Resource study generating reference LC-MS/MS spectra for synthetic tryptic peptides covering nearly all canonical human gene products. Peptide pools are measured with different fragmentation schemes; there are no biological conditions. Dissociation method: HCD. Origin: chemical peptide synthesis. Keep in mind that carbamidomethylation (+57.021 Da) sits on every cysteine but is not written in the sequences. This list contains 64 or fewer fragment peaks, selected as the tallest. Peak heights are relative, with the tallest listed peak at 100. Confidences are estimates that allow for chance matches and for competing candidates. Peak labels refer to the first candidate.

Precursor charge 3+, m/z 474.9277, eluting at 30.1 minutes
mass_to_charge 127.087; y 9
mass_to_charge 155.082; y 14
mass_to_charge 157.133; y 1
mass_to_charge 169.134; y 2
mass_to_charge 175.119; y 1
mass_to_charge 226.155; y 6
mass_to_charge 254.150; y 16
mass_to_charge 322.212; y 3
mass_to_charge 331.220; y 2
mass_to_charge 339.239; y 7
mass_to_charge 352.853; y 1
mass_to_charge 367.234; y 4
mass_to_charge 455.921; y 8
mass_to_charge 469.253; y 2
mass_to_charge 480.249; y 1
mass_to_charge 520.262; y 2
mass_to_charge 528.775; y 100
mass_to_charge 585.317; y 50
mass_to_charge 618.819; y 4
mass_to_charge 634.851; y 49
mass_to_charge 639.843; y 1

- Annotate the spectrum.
  175.119 y1+ +R
331.220 y2+ +R
480.249 y7++
528.775 y8++ +P
585.317 y9++ +L
634.851 y10++ +V
455.921 y11+++ +P
155.082 b2+ +GP
254.150 b3+ +V
367.234 b4+ +L
520.262 y8-NH3++
127.087 a2+
226.155 a3+
339.239 a4+
469.253 parent-NH3+++

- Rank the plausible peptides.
  - GPVLPQELEERR 0.99